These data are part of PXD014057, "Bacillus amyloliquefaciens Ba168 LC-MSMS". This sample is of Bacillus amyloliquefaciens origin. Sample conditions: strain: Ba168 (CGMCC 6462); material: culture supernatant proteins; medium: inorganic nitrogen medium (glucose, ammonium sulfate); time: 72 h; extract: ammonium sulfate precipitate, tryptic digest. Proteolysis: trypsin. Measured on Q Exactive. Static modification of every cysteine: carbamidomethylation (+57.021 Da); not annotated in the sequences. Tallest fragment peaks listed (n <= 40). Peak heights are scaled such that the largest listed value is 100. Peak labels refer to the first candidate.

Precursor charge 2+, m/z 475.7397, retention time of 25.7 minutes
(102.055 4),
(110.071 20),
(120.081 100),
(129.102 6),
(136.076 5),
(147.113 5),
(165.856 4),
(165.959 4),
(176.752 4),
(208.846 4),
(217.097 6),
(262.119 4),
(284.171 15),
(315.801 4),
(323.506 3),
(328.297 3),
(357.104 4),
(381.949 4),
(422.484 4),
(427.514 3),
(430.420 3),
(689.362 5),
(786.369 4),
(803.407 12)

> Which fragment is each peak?
ion	m/z
immonium F	120.08
immonium H	110.07
y2+	284.17
y6+	803.41
y1-H2O+	129.10
y5+	689.36
y1+	147.11
immonium Y	136.08
b2+	262.12
immonium E	102.06

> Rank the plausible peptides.
FNEYLHK 95%

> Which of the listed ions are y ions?
y1, y2, y5 and y6.

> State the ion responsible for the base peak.
The identity of the m/z 120.081 peak is immonium F: the immonium ion of phenylalanine.